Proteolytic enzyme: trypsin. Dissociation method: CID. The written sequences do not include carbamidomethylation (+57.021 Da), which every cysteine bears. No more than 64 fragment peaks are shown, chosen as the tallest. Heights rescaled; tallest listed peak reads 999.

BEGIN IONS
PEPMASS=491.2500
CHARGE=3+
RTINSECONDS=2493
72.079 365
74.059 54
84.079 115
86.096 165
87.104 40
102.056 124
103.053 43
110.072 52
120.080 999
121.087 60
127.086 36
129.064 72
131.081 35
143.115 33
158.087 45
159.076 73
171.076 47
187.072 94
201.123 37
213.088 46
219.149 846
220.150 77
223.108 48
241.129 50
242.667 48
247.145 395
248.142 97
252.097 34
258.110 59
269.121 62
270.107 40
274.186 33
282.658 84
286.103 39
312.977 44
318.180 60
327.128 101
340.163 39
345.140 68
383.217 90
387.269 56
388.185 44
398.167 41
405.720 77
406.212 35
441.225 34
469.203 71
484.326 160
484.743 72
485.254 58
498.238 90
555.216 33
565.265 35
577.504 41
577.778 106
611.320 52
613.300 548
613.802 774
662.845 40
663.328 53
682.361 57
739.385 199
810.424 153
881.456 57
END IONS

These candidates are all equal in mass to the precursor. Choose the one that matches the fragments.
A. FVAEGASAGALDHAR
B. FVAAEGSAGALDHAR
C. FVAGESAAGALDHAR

C

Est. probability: 99%
Peak labels:
ion	m/z
imm(F)	120.080
a2	219.149
b13++	613.802
y13++	613.300
b2	247.145
imm(V)	72.079
y7	739.385
imm(L/I)	86.096
y8	810.424
imm(E)	102.056
y12++	577.778
internal-GE	187.072
y4	498.238
y3	383.217
y8++	405.720
internal-SA	159.076
y10++	484.743
internal-AGES	345.140
b3	318.180
internal-AGE	258.110
y6	682.361
y9	881.456
y5	611.320
imm(H)	110.072
y14++	662.845
internal-SA-CO	131.081
y9++	441.225